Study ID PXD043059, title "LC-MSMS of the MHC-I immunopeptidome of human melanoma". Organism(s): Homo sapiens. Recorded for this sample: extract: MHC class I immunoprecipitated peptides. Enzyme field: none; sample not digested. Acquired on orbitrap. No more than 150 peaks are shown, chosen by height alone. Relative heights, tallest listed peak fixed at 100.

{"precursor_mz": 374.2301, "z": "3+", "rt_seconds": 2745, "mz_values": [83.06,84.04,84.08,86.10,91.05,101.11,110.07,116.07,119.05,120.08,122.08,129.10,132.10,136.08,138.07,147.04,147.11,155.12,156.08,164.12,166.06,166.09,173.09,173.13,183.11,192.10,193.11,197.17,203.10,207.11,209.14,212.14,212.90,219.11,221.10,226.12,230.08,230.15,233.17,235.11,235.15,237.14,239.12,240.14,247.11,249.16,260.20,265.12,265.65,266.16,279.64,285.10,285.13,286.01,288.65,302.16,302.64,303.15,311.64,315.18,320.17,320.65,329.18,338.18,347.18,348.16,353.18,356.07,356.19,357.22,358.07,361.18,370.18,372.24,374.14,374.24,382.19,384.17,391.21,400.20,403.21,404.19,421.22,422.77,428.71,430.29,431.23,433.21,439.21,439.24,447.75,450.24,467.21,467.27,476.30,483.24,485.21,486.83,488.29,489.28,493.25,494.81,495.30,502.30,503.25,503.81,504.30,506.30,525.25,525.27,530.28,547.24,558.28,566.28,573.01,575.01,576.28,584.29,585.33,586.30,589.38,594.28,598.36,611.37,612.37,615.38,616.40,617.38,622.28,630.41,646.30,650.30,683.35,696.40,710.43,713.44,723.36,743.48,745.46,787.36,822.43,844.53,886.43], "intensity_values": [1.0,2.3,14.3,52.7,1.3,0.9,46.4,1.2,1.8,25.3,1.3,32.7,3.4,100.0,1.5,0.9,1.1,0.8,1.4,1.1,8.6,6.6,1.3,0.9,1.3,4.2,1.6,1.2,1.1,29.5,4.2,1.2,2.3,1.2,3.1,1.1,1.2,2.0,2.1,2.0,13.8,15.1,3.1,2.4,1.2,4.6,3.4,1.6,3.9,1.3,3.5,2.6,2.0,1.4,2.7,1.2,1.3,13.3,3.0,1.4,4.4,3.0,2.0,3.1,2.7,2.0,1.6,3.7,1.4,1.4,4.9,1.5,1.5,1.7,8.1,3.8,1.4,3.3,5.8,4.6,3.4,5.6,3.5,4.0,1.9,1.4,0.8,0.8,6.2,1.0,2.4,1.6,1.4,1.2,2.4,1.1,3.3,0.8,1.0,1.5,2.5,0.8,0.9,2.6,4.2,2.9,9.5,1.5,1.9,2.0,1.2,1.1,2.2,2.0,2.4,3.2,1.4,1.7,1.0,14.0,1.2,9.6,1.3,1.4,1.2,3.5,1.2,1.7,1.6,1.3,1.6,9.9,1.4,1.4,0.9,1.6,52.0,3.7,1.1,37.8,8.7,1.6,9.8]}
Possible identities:
1) IYTKLNQKI: 0.99
Chemical formula: C52H89N13O14
Precursor mass error: +2.9 ppm
Explained intensity: 28%
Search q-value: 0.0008
Protein match: Exocyst complex component 6 (EXOC6, Q8TAG9)
Residues: 601-609
Measured neutral mass: 1119.668 Da
Assigned peaks: 84.04 -> Q-NH3 immonium | 84.08 -> K-NH3 immonium | 86.10 -> L/I immonium | 101.11 -> K immonium | 132.10 -> y1+ | 136.08 -> Y immonium | 249.16 -> a2+ | 260.20 -> y2+ | 356.19 -> internal-LNQ | 372.24 -> y6++ | 422.77 -> y7++ | 488.29 -> b4-H2O+ | 489.28 -> b4-NH3+ | 495.30 -> b8++ | 502.30 -> y4+ | 504.30 -> y8++ | 506.30 -> b4+ | 598.36 -> y5-NH3+ | 615.38 -> y5+ | 743.48 -> y6+ | 844.53 -> y7+
Looks chimeric with: AYVHM(ox)VTHF, 3+, precursor 374.18. Ions: 166.09 -> y1+ | 235.11 -> b2+ | 303.15 -> y2+ | 404.19 -> y3+ | 650.30 -> y5+ | 787.36 -> y6+ | 886.43 -> y7+